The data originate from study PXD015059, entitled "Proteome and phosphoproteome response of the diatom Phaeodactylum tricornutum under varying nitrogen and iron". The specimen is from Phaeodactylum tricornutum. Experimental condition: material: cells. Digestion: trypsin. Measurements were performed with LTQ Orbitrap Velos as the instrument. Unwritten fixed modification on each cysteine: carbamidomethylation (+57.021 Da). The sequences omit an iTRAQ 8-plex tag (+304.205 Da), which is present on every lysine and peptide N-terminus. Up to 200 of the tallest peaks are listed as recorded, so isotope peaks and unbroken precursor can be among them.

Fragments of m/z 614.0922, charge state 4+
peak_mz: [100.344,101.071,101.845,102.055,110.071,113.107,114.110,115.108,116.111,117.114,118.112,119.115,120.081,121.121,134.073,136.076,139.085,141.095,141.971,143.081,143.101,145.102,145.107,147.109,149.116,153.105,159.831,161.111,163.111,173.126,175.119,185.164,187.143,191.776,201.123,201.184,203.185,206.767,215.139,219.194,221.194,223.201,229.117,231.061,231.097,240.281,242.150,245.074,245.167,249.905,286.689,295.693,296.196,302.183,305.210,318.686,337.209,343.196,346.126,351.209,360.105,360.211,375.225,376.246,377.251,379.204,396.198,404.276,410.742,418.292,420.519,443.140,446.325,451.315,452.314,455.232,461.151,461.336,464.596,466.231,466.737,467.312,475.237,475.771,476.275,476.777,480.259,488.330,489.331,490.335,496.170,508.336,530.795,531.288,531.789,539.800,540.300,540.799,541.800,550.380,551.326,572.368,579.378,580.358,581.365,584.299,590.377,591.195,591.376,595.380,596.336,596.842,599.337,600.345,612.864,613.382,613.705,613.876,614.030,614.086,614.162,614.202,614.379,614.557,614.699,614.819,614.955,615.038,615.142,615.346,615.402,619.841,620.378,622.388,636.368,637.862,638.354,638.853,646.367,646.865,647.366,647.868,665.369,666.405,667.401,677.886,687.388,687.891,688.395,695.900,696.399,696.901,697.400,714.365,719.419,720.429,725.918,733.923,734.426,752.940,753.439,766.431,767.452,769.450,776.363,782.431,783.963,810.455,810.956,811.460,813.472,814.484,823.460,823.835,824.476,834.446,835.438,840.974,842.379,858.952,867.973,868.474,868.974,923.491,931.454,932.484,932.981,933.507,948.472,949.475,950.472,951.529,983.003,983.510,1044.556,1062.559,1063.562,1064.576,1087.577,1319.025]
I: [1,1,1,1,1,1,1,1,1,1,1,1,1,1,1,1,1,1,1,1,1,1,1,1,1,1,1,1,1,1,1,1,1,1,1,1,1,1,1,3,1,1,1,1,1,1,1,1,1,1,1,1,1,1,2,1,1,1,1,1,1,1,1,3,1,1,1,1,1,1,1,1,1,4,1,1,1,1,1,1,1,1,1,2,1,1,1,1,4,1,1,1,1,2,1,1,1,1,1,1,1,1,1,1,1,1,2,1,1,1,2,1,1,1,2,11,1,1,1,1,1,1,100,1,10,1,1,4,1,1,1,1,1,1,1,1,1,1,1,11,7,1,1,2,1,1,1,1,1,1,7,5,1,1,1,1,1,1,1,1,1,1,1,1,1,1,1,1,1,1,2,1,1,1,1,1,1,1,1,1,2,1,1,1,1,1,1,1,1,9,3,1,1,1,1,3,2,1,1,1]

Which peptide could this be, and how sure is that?
ALTEDDLVTLQHFSQK
How sure: secure, 99%
Other possibilities: none found

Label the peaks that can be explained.
imm. Q: 101.071
imm. E: 102.055
imm. H: 110.071
tag reporter: 113.107
tag reporter: 114.110
tag reporter: 115.108
tag reporter: 116.111
tag reporter: 117.114
tag reporter: 118.112
tag reporter: 119.115
tag reporter: 121.121
VT-CO internal: 173.126
LT-CO internal: 187.143
VT internal: 201.123
LT internal: 215.139
DL internal: 229.117
DD internal: 231.061
TE internal: 231.097
LQ internal: 242.150
ED internal: 245.074
tag ion: 305.210
TLQ internal: 343.196
b1: 376.246
b1 M+1: 377.251
LQH internal: 379.204
y1: 451.315
y1 M+1: 452.314
TEDD internal: 461.151
a2: 461.336
y9³⁺: 464.596
y5²⁺: 475.771
y5²⁺ M+1: 476.275
y5²⁺ M+2: 476.777
b2: 489.331
b2 M+1: 490.335
y6-H2O²⁺: 530.795
y6-NH3²⁺: 531.288
y6-NH3²⁺ M+1: 531.789
y6²⁺: 539.800
y6²⁺ M+1: 540.300
y6²⁺ M+2: 540.799
b3-H2O: 572.368
y2: 579.378
b3: 590.377
b3 M+1: 591.376
y7²⁺: 596.336
y7²⁺ M+1: 596.842
prec⁴⁺: 614.086
y8-H2O²⁺: 637.862
y8-NH3²⁺: 638.354
y8-NH3²⁺ M+1: 638.853
y8²⁺: 646.865
y8²⁺ M+1: 647.366
y8²⁺ M+2: 647.868
y3: 666.405
y9-H2O²⁺: 687.388
y9-NH3²⁺: 687.891
y9-NH3²⁺ M+1: 688.395
y9²⁺: 696.399
y9²⁺ M+1: 696.901
y9²⁺ M+2: 697.400
b4: 719.419
b4 M+1: 720.429
y10²⁺: 752.940
y10²⁺ M+1: 753.439
y11²⁺: 810.455
y11²⁺ M+1: 810.956
y11²⁺ M+2: 811.460
y4: 813.472
b5: 834.446
y12-H2O²⁺: 858.952
y12²⁺: 867.973
y12²⁺ M+1: 868.474
y12²⁺ M+2: 868.974
y13-H2O²⁺: 923.491
b6-H2O: 931.454
y13²⁺: 932.484
y13²⁺ M+1: 932.981
y5-NH3: 933.507
b6: 949.475
b6 M+1: 950.472
y14²⁺: 983.003
y14²⁺ M+1: 983.510
b7-H2O: 1044.556
b7: 1062.559
b7 M+1: 1063.562

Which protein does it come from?
Pre-mRNA-processing factor 19 (PTTT1_LOCUS17668, A0A8J9S4K9), residues 51 to 66.